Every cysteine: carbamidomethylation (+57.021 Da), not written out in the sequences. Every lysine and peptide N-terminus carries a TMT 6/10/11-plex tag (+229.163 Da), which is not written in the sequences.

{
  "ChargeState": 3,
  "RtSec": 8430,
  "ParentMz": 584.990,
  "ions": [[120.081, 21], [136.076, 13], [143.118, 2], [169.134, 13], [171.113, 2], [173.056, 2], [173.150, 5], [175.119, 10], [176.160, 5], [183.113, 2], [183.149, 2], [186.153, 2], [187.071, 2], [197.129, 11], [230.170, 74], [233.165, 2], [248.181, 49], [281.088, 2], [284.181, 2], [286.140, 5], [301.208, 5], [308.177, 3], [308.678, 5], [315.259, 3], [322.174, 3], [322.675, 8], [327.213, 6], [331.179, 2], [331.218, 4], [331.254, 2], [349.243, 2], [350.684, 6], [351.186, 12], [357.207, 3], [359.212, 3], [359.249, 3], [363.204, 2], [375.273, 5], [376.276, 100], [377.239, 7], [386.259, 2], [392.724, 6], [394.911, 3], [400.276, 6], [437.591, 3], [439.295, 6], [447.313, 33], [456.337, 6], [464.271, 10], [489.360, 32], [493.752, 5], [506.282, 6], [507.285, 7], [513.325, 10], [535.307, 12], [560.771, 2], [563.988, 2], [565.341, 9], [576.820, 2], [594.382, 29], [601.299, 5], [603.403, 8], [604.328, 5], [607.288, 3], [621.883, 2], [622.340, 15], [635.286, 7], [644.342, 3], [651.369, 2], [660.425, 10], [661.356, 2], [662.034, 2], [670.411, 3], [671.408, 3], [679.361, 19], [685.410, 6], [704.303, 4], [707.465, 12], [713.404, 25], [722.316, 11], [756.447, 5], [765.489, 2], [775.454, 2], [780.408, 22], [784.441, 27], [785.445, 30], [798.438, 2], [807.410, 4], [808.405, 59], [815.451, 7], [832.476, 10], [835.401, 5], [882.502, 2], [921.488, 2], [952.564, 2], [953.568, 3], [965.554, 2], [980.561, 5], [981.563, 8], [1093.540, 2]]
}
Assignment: FSASGELGN[Deamidated]GNIK (0.98)
Modifications: deamidation on N9
Elemental formula: C71[13C]8H127N17[15N]2O25
Theoretical neutral mass: 1751.9460 Da
Matched intensity: 45%
Bond coverage: 12 of 12
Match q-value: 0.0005
Protein match: Proliferating cell nuclear antigen (PCNA, P12004)
Position in protein: 169-181
Residues the ladder does not order: none
Peak annotations:
m/z 376.28: y1
m/z 489.36: y2
m/z 603.40: y3
m/z 660.43: y4
m/z 775.45: y5
m/z 832.48: y6
m/z 377.24: b1
m/z 464.27: b2
m/z 535.31: b3
m/z 622.34: b4
m/z 679.36: b5
m/z 808.41: b6
m/z 921.49: b7
m/z 1093.54: b9
m/z 359.25: y1-NH3
m/z 815.45: y6-NH3
m/z 604.33: b4-H2O
m/z 661.36: b5-H2O
m/z 349.24: a1
m/z 651.37: a5
m/z 780.41: a6
m/z 286.14: LGN[Deamidated] internal
m/z 120.08: Imm-F
m/z 230.17: intact tag

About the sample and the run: The material is from Homo sapiens. Protease for the digest: trypsin. Peptides were fragmented with HCD and the spectra were recorded on Q Exactive.